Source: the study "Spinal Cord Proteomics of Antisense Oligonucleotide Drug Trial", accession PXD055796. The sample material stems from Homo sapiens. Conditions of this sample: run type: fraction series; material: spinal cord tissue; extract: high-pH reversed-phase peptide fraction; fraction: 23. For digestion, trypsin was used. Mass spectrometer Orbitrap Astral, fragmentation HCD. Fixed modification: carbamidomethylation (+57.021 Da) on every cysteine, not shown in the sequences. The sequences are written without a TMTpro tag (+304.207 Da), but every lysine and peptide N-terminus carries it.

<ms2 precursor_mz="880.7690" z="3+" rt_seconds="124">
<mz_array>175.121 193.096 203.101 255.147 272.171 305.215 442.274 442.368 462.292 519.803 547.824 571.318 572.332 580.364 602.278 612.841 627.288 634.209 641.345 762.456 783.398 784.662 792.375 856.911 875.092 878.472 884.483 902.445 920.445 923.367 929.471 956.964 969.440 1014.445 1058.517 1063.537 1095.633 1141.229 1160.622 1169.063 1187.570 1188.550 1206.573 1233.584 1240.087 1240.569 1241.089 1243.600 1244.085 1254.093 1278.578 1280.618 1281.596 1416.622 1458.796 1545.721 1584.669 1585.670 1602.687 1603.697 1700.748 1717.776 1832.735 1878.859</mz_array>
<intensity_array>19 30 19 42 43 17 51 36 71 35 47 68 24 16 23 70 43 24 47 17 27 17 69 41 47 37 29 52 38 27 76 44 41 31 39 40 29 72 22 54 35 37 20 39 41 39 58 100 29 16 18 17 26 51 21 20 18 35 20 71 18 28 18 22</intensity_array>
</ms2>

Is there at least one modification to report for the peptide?
Yes, this peptide has deamidation on N3.

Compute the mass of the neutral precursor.
Neutral mass: 2639.285 Da; formula: (m/z − 1.00728) × 3.

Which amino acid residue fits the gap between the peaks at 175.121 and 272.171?
The step is 97.050; proline (P) has residue mass 97.053 and matches it.

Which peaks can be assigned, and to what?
{"y1 +R": 175.121, "y2 +P": 272.171, "y4 +AV": 442.274, "y5 +E": 571.318, "y9": 929.471, "y10 +E": 1058.517, "y11 +E": 1187.570, "y14 +GGD": 1416.622, "y16 +GE": 1602.687, "y18 +N(+0.98)D": 1832.735, "b3 2+ +KAN(+0.98)": 462.292, "b4 2+ +D": 519.803, "b5 +G": 1095.633, "b6 2+ +E": 612.841, "b7 2+ +G": 641.345, "b13 2+": 920.445, "b19 2+": 1233.584, "y2-NH3": 255.147, "y7-H2O": 783.398, "y16-H2O": 1584.669, "y16-NH3": 1585.670, "precursor-NH3 3+": 875.092, "whole tag": 305.215}

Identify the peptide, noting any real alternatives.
{"KAN(+0.98)DGEGGDEEAGTEEAVPR": 0.98}

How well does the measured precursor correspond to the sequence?
The theoretical value, m/z 880.7675, yields a relative error of +1.7 ppm.

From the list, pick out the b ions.
b3, b4, b5, b6, b7, b13 and b19.